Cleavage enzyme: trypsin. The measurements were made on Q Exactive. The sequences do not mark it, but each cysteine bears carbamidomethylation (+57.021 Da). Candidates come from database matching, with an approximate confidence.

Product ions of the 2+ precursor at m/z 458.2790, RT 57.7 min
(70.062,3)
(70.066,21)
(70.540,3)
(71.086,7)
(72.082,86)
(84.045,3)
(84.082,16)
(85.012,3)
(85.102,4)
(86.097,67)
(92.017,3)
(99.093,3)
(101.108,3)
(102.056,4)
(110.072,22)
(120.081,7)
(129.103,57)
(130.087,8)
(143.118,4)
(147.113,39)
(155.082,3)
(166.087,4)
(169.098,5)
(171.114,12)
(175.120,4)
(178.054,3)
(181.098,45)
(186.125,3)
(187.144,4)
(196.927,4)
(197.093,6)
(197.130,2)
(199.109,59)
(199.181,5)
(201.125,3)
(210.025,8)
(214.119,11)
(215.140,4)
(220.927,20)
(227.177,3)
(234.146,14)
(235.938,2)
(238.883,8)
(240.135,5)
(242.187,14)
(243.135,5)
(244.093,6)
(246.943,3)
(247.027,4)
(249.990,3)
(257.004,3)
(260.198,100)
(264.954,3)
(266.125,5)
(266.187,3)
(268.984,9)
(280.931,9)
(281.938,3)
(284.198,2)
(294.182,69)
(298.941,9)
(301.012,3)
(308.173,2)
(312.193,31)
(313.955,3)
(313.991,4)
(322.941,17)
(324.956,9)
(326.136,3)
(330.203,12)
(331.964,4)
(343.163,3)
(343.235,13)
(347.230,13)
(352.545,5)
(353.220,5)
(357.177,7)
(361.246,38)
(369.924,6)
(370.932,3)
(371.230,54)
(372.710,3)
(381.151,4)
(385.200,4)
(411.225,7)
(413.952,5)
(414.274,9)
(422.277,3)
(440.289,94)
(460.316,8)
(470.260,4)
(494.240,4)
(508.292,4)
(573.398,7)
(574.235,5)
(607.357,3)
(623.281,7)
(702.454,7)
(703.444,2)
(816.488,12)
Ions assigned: [(147.113, "y1 +K"), (234.146, "y2 +S"), (347.230, "y3 +L"), (460.316, "y4 +I"), (573.398, "y5 +L"), (816.488, "y7 +NE"), (214.119, "b2 +VN"), (343.163, "b3 +E"), (129.103, "y1-H2O"), (130.087, "y1-NH3"), (330.203, "y3-NH3"), (197.093, "b2-NH3"), (326.136, "b3-NH3"), (186.125, "a2"), (357.177, "internal NEL"), (470.260, "internal NELI"), (72.082, "imm(V)"), (84.045, "imm(E-H2O)"), (84.082, "imm(K-NH3)"), (86.097, "imm(L/I)"), (101.108, "imm(K)"), (102.056, "imm(E)")]
Peptide candidates:
  VNELILSK (confidence 0.99)
PTMs: none; Elemental formula: C41H74N10O13; Precursor error: -0.3 ppm; Intensity explained: 30%; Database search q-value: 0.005; Observed mass: 914.543 Da; Order not fixed by the main ion series: none